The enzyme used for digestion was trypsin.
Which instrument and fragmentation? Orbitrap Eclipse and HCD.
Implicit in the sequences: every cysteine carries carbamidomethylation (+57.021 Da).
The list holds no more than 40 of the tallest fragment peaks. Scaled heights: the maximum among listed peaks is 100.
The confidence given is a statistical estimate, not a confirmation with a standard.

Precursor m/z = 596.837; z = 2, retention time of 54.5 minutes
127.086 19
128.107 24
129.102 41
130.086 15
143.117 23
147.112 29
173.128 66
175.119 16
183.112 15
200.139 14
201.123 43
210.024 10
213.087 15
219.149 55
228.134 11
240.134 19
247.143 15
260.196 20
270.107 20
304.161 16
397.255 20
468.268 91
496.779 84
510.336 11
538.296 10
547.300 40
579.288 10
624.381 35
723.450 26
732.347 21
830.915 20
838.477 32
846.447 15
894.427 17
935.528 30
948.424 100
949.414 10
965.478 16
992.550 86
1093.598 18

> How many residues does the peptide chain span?
11 residues.

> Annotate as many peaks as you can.
- 129.102: y1-H2O
- 130.086: y1-NH3
- 147.112: y1
- 173.128: a2
- 183.112: b2-H2O
- 200.139: int(NL-CO)
- 201.123: b2
- 213.087: int(PD)
- 228.134: int(NL)
- 240.134: b3-H2O
- 260.196: y2
- 270.107: int(GPD)
- 397.255: y3
- 468.268: y8^2+
- 496.779: y9^2+
- 510.336: y4
- 538.296: y10-H2O^2+
- 547.300: y10^2+
- 624.381: y5
- 723.450: y6
- 838.477: y7
- 935.528: y8
- 992.550: y9
- 1093.598: y10

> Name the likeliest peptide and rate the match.
VTGPDVNLHLK
Confidence in the match: secure

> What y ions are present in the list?
y1, y2, y3, y4, y5, y6, y7, y8, y9 and y10.

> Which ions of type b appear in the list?
b2.